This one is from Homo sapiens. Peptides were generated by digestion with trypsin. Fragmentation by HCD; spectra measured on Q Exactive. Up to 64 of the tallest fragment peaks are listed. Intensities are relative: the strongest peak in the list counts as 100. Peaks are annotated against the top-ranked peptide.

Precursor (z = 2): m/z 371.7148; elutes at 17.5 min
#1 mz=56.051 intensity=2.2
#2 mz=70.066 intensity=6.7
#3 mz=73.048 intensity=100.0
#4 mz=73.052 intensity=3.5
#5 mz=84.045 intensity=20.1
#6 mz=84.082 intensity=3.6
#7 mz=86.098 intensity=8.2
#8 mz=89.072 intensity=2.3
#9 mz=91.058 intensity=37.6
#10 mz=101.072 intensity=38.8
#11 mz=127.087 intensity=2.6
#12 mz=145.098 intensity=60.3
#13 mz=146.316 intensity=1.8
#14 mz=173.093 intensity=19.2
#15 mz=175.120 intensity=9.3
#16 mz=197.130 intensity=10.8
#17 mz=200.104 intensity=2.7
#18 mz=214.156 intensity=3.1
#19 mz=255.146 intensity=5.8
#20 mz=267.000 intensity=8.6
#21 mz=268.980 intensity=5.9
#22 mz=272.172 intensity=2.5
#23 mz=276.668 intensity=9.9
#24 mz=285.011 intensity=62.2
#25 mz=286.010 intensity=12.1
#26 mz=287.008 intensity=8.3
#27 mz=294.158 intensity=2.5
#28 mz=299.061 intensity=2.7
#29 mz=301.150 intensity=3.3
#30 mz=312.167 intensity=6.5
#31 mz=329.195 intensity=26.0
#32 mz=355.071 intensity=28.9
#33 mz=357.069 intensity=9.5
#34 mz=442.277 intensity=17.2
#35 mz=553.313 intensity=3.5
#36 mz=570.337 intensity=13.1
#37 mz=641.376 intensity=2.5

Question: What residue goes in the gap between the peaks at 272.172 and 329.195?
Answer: Taking the difference yields 57.023, in agreement with glycine (G), residue mass 57.021.

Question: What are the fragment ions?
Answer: immonium P 70.07, immonium Q-NH3 84.05, immonium L/I 86.10, immonium Q 101.07, a2 145.10, b2 173.09, y1 175.12, y2-NH3 255.15, y2 272.17, b3 301.15, y3-NH3 312.17, y3 329.20, y4 442.28, y5-NH3 553.31, y5 570.34, y6 641.38

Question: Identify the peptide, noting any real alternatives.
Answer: TAQLGPR
Conf.: 99%

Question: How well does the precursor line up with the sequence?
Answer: We calculate m/z 371.7139, so the error is +2.3 ppm.

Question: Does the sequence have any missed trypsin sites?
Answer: It has none.

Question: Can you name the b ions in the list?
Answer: b2 and b3.